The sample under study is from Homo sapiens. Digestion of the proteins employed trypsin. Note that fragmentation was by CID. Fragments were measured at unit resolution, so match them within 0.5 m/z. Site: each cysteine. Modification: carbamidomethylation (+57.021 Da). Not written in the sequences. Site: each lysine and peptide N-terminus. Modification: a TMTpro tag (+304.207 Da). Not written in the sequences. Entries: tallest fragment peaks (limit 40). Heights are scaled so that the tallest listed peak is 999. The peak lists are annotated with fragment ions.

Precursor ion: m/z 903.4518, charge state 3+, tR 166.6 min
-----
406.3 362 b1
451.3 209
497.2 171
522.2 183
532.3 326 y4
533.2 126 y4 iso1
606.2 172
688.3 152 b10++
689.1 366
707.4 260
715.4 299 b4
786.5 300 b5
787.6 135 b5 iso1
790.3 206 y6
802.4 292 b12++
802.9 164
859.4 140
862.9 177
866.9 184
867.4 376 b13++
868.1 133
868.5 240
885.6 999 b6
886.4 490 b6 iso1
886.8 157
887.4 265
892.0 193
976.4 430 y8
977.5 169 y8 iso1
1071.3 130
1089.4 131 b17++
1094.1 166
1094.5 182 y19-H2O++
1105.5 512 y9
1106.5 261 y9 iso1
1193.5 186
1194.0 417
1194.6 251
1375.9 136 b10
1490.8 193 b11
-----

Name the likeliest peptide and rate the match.
- TPLVAVFDDLDIEADEEDELR (99%)